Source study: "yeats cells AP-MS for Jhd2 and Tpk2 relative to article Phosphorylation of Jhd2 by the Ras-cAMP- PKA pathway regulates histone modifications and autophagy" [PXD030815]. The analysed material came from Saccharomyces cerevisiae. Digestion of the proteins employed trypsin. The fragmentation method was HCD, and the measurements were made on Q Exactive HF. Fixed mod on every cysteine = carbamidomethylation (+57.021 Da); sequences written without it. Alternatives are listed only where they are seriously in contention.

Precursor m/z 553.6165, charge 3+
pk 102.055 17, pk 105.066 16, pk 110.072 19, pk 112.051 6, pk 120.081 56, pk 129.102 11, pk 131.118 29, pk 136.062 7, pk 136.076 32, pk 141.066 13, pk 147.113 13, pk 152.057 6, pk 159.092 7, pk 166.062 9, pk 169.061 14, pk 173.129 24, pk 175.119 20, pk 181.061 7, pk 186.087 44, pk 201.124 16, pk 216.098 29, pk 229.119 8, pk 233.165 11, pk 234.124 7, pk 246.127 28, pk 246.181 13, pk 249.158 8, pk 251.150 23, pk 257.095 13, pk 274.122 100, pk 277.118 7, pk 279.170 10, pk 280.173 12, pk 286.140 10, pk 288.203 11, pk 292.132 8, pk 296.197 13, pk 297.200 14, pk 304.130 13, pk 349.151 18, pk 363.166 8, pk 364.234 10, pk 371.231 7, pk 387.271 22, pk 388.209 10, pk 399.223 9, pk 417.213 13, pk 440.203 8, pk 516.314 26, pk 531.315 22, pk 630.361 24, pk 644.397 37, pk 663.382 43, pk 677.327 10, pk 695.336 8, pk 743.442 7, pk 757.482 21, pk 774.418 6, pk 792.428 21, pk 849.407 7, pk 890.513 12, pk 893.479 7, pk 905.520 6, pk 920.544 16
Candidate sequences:
1. IHLDESATEFEVLR	0.99
Modified residues: none; Elemental formula: C73H115N19O25; Monoisotopic mass: 1657.8312 Da; Precursor mass error: -2.1 ppm; Share of listed intensity explained: 28%; Organism: Saccharomyces cerevisiae; Neutral mass: 1657.828 Da
Assignments:
m/z 102.055: immonium E
m/z 110.072: immonium H
m/z 120.081: immonium F
m/z 175.119: y1
m/z 251.150: b2
m/z 288.203: y2
m/z 364.234: b3
m/z 387.271: y3
m/z 516.314: y4
m/z 663.382: y5
m/z 677.327: b6-H2O
m/z 695.336: b6
m/z 774.418: y6-H2O
m/z 792.428: y6
m/z 849.407: b8-H2O
m/z 893.479: y7